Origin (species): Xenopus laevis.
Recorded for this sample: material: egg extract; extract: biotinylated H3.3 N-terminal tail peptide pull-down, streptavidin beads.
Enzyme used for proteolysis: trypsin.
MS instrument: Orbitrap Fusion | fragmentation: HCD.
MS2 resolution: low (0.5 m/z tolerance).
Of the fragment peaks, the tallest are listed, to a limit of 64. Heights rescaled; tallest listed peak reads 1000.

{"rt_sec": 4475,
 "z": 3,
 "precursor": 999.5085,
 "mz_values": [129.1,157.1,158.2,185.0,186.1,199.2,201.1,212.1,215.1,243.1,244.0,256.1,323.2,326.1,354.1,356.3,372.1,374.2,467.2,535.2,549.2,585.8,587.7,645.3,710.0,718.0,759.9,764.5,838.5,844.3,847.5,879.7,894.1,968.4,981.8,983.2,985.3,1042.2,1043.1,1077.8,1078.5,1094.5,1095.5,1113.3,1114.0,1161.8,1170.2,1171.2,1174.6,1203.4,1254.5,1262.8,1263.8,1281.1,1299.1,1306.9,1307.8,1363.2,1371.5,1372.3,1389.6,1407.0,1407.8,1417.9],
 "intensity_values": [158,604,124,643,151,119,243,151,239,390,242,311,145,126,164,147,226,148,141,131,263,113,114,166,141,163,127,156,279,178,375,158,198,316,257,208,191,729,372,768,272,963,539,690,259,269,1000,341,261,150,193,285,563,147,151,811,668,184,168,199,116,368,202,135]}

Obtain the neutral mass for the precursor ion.
2995.504 Da; that is (m/z − 1.00728) times 3.

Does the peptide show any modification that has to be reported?
Modifications to report: none.

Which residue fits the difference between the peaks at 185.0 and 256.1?
It works out to 71.1, which fits alanine (A) (residue mass 71.0).

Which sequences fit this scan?
  ALAESWNAAFLESTAKENQTAVDVFKR, very strong, 99%

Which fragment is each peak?
a2 or y1-H2O 157.1, b2 185.0, b3 256.1, y4 549.2, y12 2+ 718.0, y15-H2O 2+ 838.5, y15 2+ 847.5, y17 2+ 968.4, y18 2+ 1042.2, y19 2+ 1077.8, y20 2+ 1113.3, y21 2+ 1170.2, b11 1174.6, y23 2+ or y11 1306.9, y24 2+ 1371.5, y25 2+ 1407.0

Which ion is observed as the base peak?
It is y21 2+ at m/z 1170.2: the last 21 residues (NAAFLESTAKENQTAVDVFKR), charge 2+.